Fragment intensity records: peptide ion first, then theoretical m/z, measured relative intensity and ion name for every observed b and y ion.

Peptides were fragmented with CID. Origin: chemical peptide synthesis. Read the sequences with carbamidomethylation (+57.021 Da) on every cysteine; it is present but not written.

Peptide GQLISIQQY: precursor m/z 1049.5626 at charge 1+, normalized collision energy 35
299.171   2% b3
310.140   4% y2
412.255   7% b4
438.198   28% y3
499.287   8% b5
551.282   10% y4
612.372   46% b6
638.314   46% y5
740.430   39% b7
751.398   20% y6
864.483   24% y7
868.489   100% b8
992.541   1% y8

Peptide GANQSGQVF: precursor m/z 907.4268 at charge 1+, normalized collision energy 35
371.167   2% b4
393.213   1% y3
450.235   1% y4
458.199   5% b5
515.221   4% b6
537.267   5% y5
643.279   22% b7
665.325   6% y6
742.348   100% b8
779.368   16% y7
850.405   1% y8

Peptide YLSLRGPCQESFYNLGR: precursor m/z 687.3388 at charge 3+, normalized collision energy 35
230.137   1% y4++
232.140   1% y2
277.155   8% b2
317.190   1% b5++
345.224   1% y3
364.187   1% b3
385.203   1% y6++
394.227   1% b7++
459.267   6% y4
474.242   1% b8++
477.271   1% b4
493.241   1% y8++
538.271   3% b9++
557.270   2% y9++
602.793   6% b10++
622.331   16% y5
633.372   7% b5
637.285   5% y10++
646.309   7% b11++
690.393   1% b6
714.322   8% y12++
719.843   4% b12++
769.399   8% y6
787.446   1% b7
792.373   8% y13++
801.375   2% b13++
848.915   8% y14++
856.431   13% y7
858.396   3% b14++
892.431   100% y15++
914.938   2% b15++
943.449   1% b16++
947.477   2% b8
948.973   3% y16++
985.474   4% y8
1075.535   1% b9
1113.532   2% y9
1204.578   1% b10
1273.563   1% y10
1291.610   1% b11
1427.637   1% y12
1438.678   1% b12